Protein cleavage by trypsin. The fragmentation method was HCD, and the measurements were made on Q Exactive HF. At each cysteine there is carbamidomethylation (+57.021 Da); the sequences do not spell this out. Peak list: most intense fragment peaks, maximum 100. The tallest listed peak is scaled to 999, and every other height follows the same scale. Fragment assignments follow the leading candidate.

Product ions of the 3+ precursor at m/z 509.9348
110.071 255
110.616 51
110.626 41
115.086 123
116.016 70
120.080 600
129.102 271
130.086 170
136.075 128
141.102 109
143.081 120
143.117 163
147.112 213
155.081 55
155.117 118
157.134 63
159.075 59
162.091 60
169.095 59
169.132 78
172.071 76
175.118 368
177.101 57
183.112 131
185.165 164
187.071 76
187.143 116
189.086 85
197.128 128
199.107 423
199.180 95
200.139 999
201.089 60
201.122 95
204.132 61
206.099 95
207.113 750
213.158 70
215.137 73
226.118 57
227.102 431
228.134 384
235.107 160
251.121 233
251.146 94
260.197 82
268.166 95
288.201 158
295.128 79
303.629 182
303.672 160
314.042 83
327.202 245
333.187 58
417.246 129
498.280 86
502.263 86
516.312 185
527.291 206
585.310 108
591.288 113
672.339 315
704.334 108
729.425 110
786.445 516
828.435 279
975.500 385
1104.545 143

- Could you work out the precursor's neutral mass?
  Neutral mass: 1526.783 Da; formula: (m/z − 1.00728) × 3.

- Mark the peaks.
  y_1 +R 175.118 | y_4 +SHV 498.280 | y_5 +S 585.310 | y_6 +S 672.339 | y_8 +GV 828.435 | y_9 +F 975.500 | y_10 +E 1104.545 | b_2 +NL 228.134 | b_3 +V 327.202 | a_2 200.139 | immonium H 110.071 | immonium F 120.080

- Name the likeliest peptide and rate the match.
  1) NLVPEFGVSSSHVR: secure

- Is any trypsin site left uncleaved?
  There are none.

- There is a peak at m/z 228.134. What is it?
  The ion b_2 accounts for m/z 228.134: the first 2 residues (NL), charge 1+.

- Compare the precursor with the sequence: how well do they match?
  By calculation the m/z is 509.9353, which means an error of -1.0 ppm.

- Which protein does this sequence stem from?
  CDP-diacylglycerol--glycerol-3-phosphate 3-phosphatidyltransferase, mitochondrial (PGS1, Q32NB8, Homo sapiens), residues 85 to 98.